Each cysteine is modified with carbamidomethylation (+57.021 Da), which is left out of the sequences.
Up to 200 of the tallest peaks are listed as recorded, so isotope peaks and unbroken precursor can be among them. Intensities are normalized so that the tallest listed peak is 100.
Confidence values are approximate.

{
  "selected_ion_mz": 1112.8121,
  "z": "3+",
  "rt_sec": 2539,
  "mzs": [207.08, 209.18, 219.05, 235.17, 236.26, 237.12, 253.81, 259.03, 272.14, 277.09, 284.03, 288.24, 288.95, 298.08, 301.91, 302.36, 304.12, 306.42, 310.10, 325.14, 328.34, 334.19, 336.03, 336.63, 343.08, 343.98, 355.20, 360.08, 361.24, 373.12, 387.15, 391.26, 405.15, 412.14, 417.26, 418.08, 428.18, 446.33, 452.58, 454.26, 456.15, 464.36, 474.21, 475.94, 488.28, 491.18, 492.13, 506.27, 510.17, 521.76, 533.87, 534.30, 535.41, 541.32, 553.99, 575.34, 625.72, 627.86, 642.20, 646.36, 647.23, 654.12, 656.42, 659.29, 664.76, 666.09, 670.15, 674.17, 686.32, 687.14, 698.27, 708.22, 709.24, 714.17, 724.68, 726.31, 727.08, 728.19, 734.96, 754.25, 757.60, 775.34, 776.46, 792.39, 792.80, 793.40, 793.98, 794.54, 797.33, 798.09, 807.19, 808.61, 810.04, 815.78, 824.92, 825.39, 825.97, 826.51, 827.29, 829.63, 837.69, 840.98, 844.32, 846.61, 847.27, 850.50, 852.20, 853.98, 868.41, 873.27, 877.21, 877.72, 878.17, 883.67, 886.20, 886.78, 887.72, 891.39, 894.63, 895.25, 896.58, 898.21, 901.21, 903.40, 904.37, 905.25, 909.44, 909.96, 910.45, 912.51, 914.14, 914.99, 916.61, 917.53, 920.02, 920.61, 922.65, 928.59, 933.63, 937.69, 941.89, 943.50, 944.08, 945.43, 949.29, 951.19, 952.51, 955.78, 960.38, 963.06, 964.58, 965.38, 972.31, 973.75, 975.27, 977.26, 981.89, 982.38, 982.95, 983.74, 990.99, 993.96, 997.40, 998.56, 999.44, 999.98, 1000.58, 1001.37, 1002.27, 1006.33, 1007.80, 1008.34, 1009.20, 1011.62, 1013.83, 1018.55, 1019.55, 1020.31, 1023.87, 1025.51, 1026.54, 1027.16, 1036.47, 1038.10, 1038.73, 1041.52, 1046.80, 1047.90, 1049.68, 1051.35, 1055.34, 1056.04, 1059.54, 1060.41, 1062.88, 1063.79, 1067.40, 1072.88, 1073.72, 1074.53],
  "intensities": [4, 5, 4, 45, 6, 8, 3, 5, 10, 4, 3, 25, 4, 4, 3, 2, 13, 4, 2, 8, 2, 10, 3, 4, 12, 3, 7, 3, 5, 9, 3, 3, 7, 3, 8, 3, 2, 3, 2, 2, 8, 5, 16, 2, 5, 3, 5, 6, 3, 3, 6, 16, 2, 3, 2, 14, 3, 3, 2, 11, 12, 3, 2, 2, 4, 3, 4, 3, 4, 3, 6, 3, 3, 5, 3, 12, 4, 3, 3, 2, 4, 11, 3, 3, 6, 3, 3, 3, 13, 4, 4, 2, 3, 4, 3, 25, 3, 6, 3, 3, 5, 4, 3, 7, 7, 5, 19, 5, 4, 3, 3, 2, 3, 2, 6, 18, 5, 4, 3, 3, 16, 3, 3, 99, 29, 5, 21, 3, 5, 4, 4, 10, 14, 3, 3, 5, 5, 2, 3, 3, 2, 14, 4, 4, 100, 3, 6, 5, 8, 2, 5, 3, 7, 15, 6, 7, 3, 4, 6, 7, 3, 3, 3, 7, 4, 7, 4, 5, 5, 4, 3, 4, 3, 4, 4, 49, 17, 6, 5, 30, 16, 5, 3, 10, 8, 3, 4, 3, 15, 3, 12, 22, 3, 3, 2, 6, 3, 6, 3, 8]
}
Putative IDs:
#1 TAMSTPHVAEPAENEHDEQDEN(+0.98)GAEASAELR - 0.90
Modified residues: deamidation on N22; Precursor mass error: +0.7 ppm; Intensity explained: 40%; Taxon: Mus musculus; Observed mass: 3335.414 Da
Fragment matches: 288.24 -> y2+, 304.12 -> b3+, 373.12 -> b4-H2O+, 417.26 -> y3+, 418.08 -> y3+ iso1, 474.21 -> b5-H2O+, 488.28 -> y4+, 575.34 -> y5+, 646.36 -> y6+, 726.31 -> b7+, 775.34 -> y7+, 776.46 -> y7+ iso1, 825.39 -> b8+, 852.20 -> b16++, 886.78 -> y16++, 896.58 -> b9+, 903.40 -> y9+, 904.37 -> y9+ iso1, 909.44 -> b17++, 949.29 -> y26+++, 1018.55 -> y10+, 1019.55 -> y10+ iso1, 1025.51 -> b10+, 1026.54 -> b10+ iso1, 1038.10 -> b19++

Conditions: Source organism: Mus musculus. Recorded for this sample: material: oncogene-expressing (E1A, HRas G12V) mouse embryonic fibroblasts; genotype: control shRNA (Renilla); medium: DMEM with 10% FBS. Proteolysis was carried out with trypsin. Data were collected with HCD fragmentation on Orbitrap Eclipse. Fragments were measured at unit resolution, so match them within 0.5 m/z.